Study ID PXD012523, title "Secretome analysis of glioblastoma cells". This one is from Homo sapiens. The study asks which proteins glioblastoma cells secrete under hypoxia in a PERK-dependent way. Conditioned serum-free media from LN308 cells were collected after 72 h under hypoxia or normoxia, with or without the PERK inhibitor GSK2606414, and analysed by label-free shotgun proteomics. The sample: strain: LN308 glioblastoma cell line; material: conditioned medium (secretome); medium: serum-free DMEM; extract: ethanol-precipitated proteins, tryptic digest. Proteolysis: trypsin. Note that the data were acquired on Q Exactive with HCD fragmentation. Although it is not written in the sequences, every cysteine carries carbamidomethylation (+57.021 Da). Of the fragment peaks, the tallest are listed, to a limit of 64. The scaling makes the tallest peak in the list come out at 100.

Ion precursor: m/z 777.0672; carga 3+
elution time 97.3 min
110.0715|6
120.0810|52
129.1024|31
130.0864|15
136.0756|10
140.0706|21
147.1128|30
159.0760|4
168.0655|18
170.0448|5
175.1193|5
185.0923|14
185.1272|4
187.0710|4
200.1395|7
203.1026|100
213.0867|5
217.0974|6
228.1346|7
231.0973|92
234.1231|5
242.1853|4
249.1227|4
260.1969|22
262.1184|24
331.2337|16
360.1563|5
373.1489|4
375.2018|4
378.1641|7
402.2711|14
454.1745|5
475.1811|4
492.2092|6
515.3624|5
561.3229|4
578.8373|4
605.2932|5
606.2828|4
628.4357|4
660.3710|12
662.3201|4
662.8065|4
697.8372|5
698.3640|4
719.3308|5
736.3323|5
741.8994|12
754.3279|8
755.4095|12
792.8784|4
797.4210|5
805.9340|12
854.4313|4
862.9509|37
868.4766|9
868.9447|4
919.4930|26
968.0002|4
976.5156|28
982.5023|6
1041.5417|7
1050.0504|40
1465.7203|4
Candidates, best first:
  TEFNLNQYYQRDELLAAIK - confident, 99%
Formula: C105H161N27O33 | Precursor error: +2.0 ppm | Share of listed intensity explained: 79% | From protein: Collagen alpha-1(XII) chain (COL12A1, Q99715) | Protein's organism: Homo sapiens | Neutral mass: 2328.180 Da | Stretches of unproven order: T1-E2, Q10-E13
Peak labels:
110.0715|6 [unassigned]
120.0810|52 [Imm-F]
129.1024|31 [y1-18]
130.0864|15 [y1-17]
136.0756|10 [Imm-Y]
140.0706|21 [unassigned]
147.1128|30 [y1]
159.0760|4 [unassigned]
168.0655|18 [unassigned]
170.0448|5 [unassigned]
175.1193|5 [unassigned]
185.0923|14 [unassigned]
185.1272|4 [internal-LA]
187.0710|4 [unassigned]
200.1395|7 [internal-NL-28]
203.1026|100 [a2]
213.0867|5 [b2-18]
217.0974|6 [unassigned]
228.1346|7 [internal-NL]
231.0973|92 [b2]
234.1231|5 [internal-FN-28]
242.1853|4 [y2-18]
249.1227|4 [unassigned]
260.1969|22 [y2]
262.1184|24 [internal-FN]
331.2337|16 [y3]
360.1563|5 [b3-18]
373.1489|4 [unassigned]
375.2018|4 [internal-FNL]
378.1641|7 [b3]
402.2711|14 [y4]
454.1745|5 [unassigned]
475.1811|4 [b4-17]
492.2092|6 [b4]
515.3624|5 [unassigned]
561.3229|4 [unassigned]
578.8373|4 [y10^2]
605.2932|5 [b5]
606.2828|4 [unassigned]
628.4357|4 [y6]
660.3710|12 [y11^2]
662.3201|4 [unassigned]
662.8065|4 [unassigned]
697.8372|5 [unassigned]
698.3640|4 [unassigned]
719.3308|5 [b6]
736.3323|5 [unassigned]
741.8994|12 [y12^2]
754.3279|8 [unassigned]
755.4095|12 [unassigned]
792.8784|4 [unassigned]
797.4210|5 [y13-17^2]
805.9340|12 [y13^2]
854.4313|4 [y14-17^2]
862.9509|37 [y14^2]
868.4766|9 [unassigned]
868.9447|4 [unassigned]
919.4930|26 [y15^2]
968.0002|4 [y16-17^2]
976.5156|28 [y16^2]
982.5023|6 [unassigned]
1041.5417|7 [y17-17^2]
1050.0504|40 [y17^2]
1465.7203|4 [unassigned]